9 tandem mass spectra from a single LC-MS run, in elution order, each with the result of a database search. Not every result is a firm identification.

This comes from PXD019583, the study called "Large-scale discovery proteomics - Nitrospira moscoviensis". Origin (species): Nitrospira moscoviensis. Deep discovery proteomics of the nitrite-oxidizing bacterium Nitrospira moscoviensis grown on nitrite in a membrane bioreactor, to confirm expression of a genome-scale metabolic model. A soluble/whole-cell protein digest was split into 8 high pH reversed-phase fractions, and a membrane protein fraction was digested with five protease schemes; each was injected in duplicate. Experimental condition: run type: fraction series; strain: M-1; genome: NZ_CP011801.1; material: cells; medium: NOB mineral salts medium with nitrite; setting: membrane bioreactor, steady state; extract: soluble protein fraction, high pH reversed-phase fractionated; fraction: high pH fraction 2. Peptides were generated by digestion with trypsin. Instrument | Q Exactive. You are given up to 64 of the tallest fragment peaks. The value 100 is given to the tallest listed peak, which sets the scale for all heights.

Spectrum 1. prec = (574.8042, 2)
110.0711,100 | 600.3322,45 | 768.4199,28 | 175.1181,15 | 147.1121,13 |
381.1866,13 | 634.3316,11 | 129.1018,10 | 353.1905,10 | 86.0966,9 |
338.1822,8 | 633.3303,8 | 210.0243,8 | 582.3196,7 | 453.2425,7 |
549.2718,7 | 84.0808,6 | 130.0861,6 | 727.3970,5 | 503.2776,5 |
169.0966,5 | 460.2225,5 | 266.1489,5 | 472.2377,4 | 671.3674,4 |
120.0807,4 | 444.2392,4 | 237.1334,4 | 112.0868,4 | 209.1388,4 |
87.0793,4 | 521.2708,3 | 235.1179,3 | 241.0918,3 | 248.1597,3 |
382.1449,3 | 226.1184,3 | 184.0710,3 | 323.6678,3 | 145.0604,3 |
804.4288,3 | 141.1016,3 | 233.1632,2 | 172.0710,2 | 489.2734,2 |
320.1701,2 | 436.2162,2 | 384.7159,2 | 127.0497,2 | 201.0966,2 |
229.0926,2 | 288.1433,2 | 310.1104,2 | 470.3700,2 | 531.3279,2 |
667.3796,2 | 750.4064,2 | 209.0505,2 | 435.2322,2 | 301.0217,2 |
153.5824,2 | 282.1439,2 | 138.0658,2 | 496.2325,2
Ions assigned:
y1 +K: 147.11
y2 +T: 248.16
y5 +PAS: 503.28
y6 +P: 600.33
y7 +A: 671.37
y8 +P: 768.42
y8^2: 384.72
y9^2 +H: 453.24
b1 +[Carbamyl]-T: 145.06
b3 +VH: 381.19
b5 +PA: 549.27
b6^2 +P: 323.67
y1-18: 129.10
y1-17: 130.09
y6-18: 582.32
y8-18: 750.41
y9-18^2: 444.24
b2-18: 226.12
b4-18: 460.22
a3: 353.19
int. PA-28: 141.10
int. PA: 169.10
int. VH-28: 209.14
int. HP: 235.12
int. VH: 237.13
int. PAP: 266.15
int. PAPPAS: 521.27
imm. K-17: 84.08
imm. H: 110.07
Peptide candidates:
1. [Carbamyl]-TVHPAPPASTK [probable]
Formula: C50H81N15O16 | Matched intensity: 70% | From protein: Putative monohem cytochrome c (NITMOv2_3641, A0A0K2GGE8) | Organism: Nitrospira moscoviensis | Order not shown by the fragments: P7-S9

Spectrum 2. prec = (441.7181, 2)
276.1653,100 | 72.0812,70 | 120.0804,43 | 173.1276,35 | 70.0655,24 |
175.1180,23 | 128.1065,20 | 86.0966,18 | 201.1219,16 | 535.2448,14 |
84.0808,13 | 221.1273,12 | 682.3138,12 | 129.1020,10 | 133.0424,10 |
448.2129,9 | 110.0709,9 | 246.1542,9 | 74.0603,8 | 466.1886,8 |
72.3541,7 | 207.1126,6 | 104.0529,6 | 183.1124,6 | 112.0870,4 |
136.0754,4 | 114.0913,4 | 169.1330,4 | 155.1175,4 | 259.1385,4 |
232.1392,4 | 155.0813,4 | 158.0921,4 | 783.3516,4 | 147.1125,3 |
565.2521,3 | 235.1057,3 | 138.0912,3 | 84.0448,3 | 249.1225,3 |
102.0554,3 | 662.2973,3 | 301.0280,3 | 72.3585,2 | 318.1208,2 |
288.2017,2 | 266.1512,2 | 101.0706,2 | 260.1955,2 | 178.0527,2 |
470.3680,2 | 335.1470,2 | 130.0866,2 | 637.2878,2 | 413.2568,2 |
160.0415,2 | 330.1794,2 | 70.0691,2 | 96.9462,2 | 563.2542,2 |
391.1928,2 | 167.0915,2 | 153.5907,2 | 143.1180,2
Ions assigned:
y1 +R: 175.12
y2 +T: 276.17
y3 +N[Deamidated]: 391.19
y4 +G: 448.21
y5 +S: 535.24
y6 +F: 682.31
y7 +T: 783.35
b2 +VT: 201.12
y1-17: 158.09
y2-17: 259.14
b2-18: 183.11
b3-18: 330.18
a2: 173.13
int. FS-28: 207.11
int. TF-28: 221.13
int. FS: 235.11
int. TF: 249.12
imm. V: 72.08
imm. T: 74.06
imm. R-17: 112.09
imm. F: 120.08
Peptide candidates:
1. VTFSGN[Deamidated]TR [secure]
Formula: C37H59N11O14 | Matched intensity: 63% | From protein: YCII-related domain-containing protein (NITMOv2_0432, A0A0K2G7D6) | Organism: Nitrospira moscoviensis | Order not shown by the fragments: none

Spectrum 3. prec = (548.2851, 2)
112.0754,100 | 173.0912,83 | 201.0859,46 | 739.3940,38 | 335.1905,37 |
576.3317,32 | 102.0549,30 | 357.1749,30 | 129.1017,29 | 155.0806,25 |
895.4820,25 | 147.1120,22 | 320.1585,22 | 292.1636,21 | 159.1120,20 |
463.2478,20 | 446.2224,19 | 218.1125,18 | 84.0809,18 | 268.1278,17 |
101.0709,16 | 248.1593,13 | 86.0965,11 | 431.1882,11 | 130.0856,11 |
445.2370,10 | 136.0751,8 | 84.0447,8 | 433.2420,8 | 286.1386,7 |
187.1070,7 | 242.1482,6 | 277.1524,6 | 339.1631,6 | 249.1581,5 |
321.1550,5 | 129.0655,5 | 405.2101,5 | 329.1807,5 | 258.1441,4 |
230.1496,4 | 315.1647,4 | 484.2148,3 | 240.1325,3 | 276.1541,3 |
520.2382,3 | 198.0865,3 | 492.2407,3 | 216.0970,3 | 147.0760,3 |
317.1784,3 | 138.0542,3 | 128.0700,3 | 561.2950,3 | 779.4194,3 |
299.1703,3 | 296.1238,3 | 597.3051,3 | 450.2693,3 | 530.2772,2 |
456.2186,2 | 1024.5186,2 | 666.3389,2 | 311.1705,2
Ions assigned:
y1 +K: 147.11
y2 +T: 248.16
y3 +S: 335.19
y4 +Q: 463.25
y5 +L: 576.33
y6 +Y: 739.39
y7 +K[Formyl]: 895.48
y8 +E: 1024.52
b2 +AE: 201.09
b3 +K[Formyl]: 357.17
b4 +Y: 520.24
y1-18: 129.10
y1-17: 130.09
y2-18: 230.15
y3-18: 317.18
y4-18: 445.24
y4-17: 446.22
b3-18: 339.16
a2: 173.09
a3: 329.18
a4: 492.24
int. QS-18: 198.09
int. QS: 216.10
int. LQ: 242.15
int. YL-28: 249.16
int. EK[Formyl]-28: 258.14
int. EK[Formyl]-18: 268.13
int. YL: 277.15
int. EK[Formyl]: 286.14
int. K[Formyl]Y-28: 292.16
int. K[Formyl]Y: 320.16
int. YLQ: 405.21
int. K[Formyl]YL: 433.24
imm. E-18: 84.04
imm. K-17: 84.08
imm. L/I: 86.10
imm. Q: 101.07
imm. E: 102.05
imm. Y: 136.08
Peptide candidates:
1. AEK[Formyl]YLQSTK [probable]
Formula: C48H78N12O17 | Matched intensity: 73% | From protein: Glutamine synthetase (glnA, A0A0K2G9R8) | Organism: Nitrospira moscoviensis | Order not shown by the fragments: none

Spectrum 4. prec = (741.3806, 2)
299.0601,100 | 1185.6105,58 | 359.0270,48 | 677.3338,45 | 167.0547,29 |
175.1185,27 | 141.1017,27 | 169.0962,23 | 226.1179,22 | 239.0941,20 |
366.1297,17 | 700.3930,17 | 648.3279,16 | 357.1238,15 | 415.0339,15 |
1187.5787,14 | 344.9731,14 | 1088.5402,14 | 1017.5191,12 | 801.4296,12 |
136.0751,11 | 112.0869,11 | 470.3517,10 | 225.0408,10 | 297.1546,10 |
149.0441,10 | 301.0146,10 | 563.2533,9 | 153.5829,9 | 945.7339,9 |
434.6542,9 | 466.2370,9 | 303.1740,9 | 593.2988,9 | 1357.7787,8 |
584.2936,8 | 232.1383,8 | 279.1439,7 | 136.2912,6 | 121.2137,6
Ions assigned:
y1 +R: 175.12
y6: 700.39
y9 +SET: 1017.52
y10 +A: 1088.54
y11 +P: 1185.61
y11^2: 593.30
b2 +AP: 169.10
b3 +Q: 297.15
y11-18^2: 584.29
y12-18^2: 648.33
b3-18: 279.14
a2: 141.10
imm. R-17: 112.09
Peptide candidates:
1. APQPASETPTEVVR [probable]
Formula: C63H104N18O23 | Matched intensity: 33% | From protein: Putative Toluene tolerance-type auxiliary component of ABC-type transport system (NITMOv2_3929, A0A0K2GHH4) | Organism: Nitrospira moscoviensis | Order not shown by the fragments: A1-P2, S6-T8, P9-V13

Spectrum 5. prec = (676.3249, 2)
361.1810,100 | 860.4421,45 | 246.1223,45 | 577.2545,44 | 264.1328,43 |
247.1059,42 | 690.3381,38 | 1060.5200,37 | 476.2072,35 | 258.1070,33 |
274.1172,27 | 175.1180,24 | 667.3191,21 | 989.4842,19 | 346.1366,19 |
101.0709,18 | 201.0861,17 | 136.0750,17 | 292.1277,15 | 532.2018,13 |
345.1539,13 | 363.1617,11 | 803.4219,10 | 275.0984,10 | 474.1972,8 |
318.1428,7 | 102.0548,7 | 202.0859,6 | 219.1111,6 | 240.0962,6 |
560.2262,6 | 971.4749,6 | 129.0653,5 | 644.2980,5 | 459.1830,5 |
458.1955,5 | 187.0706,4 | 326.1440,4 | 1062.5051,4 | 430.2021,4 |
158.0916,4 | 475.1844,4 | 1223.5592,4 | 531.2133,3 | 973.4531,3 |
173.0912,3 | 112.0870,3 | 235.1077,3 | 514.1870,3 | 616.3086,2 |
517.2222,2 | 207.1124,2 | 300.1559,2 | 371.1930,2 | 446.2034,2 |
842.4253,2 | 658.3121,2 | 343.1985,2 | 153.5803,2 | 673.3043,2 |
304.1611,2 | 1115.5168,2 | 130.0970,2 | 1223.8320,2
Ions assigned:
y1 +R: 175.12
y2 +E: 304.16
y3 +G: 361.18
y4 +N[Deamidated]: 476.21
y5 +T: 577.25
y6 +I: 690.34
y7 +L: 803.42
y8 +G: 860.44
y9 +E: 989.48
y10 +A: 1060.52
b2 +QY: 292.13
b3 +A: 363.16
y1-17: 158.09
y4-18: 458.20
y4-17: 459.18
y5-17: 560.23
y8-18: 842.43
y9-18: 971.47
b2-18: 274.12
b2-17: 275.10
b3-18: 345.15
b3-17: 346.14
b4-18: 474.20
b4-17: 475.18
b5-18: 531.21
b5-17: 532.20
b6-18: 644.30
b9-18: 973.45
a1: 101.07
a2: 264.13
precursor-18^2: 667.32
int. AE-28: 173.09
int. EG: 187.07
int. AE: 201.09
int. YA-28: 207.11
int. YA: 235.11
int. AEG-18: 240.10
int. AEG: 258.11
int. EGL: 300.16
int. AEGL: 371.19
imm. E: 102.05
imm. R-17: 112.09
imm. Y: 136.08
Peptide candidates:
1. QYAEGLITN[Deamidated]GER [secure]
Formula: C57H90N16O22 | Matched intensity: 82% | From protein: DNA-directed RNA polymerase subunit beta' (rpoC, A0A0K2G9J9) | Organism: Nitrospira moscoviensis | Order not shown by the fragments: Q1-Y2

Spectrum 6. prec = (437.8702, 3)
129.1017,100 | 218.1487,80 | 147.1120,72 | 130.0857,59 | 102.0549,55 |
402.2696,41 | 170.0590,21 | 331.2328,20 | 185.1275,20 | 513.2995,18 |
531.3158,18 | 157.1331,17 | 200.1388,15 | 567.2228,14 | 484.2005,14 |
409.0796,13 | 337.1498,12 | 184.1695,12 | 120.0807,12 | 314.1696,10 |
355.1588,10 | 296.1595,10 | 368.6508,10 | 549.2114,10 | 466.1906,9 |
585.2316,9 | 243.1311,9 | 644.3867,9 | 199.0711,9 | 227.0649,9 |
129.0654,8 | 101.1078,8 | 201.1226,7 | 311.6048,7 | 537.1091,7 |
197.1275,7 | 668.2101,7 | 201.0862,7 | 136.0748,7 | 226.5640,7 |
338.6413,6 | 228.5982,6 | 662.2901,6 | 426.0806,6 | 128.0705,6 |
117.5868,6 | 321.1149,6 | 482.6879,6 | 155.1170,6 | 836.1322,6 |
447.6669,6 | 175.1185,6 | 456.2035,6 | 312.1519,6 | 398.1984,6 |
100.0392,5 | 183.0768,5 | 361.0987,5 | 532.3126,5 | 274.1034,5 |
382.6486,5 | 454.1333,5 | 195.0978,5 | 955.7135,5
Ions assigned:
y1 +K: 147.11
y2 +A: 218.15
y3 +L: 331.23
y4 +A: 402.27
y5 +E: 531.32
b3 +E[Cation:Fe]DK: 426.08
b5 +EI: 668.21
y1-18: 129.10
y1-17: 130.09
y2-18: 200.14
y2-17: 201.12
y5-18: 513.30
b4-18: 537.11
int. LEA-18: 296.16
int. LEA: 314.17
imm. K: 101.11
imm. E: 102.05
Peptide candidates:
1. EDKEILEALAK, carrying an iron(III) ion in place of three protons (+52.911 Da) at an undetermined site [probable]
From protein: Peroxiredoxin (bcp2, A0A0K2GIB3) | Organism: Nitrospira moscoviensis

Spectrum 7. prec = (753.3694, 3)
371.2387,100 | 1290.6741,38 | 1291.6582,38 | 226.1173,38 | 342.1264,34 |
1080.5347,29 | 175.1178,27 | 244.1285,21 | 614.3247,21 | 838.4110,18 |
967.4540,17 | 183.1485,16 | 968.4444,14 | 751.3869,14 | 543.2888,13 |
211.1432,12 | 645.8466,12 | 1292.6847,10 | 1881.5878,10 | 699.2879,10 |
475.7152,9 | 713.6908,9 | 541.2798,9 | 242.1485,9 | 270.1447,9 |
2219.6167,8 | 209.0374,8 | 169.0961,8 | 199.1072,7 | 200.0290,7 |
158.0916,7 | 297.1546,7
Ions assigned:
y1 +R: 175.12
y3 +PV: 371.24
y5 +GD: 543.29
y6 +A: 614.32
y7 +H: 751.39
y8 +S: 838.41
y9 +E: 967.45
y10 +I: 1080.53
y12 +PI: 1290.67
y12^2: 645.85
b6: 699.29
b9 +PAT: 968.44
b12 +PII: 1291.66
y1-17: 158.09
b9-18^2: 475.72
int. PA: 169.10
int. PI-28: 183.15
int. TP: 199.11
int. PI: 211.14
int. DK: 244.13
int. PAT: 270.14
int. PED: 342.13
Peptide candidates:
1. [Carbamyl]-ADKPEDPATPIIESHAGDPVR [uncertain]

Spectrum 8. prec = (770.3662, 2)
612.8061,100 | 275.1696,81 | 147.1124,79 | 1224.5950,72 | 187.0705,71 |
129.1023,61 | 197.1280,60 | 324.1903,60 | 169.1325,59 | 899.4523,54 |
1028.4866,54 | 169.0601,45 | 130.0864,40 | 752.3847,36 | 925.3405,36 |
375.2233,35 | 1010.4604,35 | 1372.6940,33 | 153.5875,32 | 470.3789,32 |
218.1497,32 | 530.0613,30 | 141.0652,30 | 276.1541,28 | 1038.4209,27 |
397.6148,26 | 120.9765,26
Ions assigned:
y1 +K: 147.11
y2 +A: 218.15
y3 +G: 275.17
y7: 752.38
y8 +F: 899.45
y9 +E: 1028.49
y11 +PV: 1224.60
y11^2: 612.81
b2 +EG: 187.07
b8: 925.34
b9 +I: 1038.42
y1-18: 129.10
y1-17: 130.09
b2-18: 169.06
int. PV-28: 169.13
int. PV: 197.13
Peptide candidates:
1. EGEPVEFDIVQGAK with a sodium ion in place of a proton (+21.982 Da) (unlocalised) [probable]
From protein: DNA-binding transcriptional repressor (cspE, A0A0K2GBE9) | Organism: Nitrospira moscoviensis

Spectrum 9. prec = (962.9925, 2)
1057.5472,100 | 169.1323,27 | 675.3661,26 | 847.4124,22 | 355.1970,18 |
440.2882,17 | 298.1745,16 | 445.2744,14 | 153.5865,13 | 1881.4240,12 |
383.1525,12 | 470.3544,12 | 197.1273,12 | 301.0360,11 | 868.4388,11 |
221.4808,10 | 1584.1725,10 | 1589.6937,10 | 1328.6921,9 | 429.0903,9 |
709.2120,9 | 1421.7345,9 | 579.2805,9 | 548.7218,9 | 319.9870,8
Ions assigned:
y4: 445.27
y6 +TE: 675.37
y8 +GN[Deamidated]: 847.41
y10 +PI: 1057.55
y13 +TGI: 1328.69
b9: 868.44
b4-18: 383.15
b6-18: 579.28
int. PV-28: 169.13
int. PV: 197.13
int. PVT: 298.17
int. PVTG: 355.20
Peptide candidates:
1. EVGDPVTGIPIGN[Deamidated]TEANLK [probable]
Formula: C83H137N21O31 | Matched intensity: 66% | From protein: Rubrerythrin (rbr, A0A0K2GF07) | Organism: Nitrospira moscoviensis | Order not shown by the fragments: E1-V6, T7-I9, P10-I11, G12-N13, T14-E15, A16-K19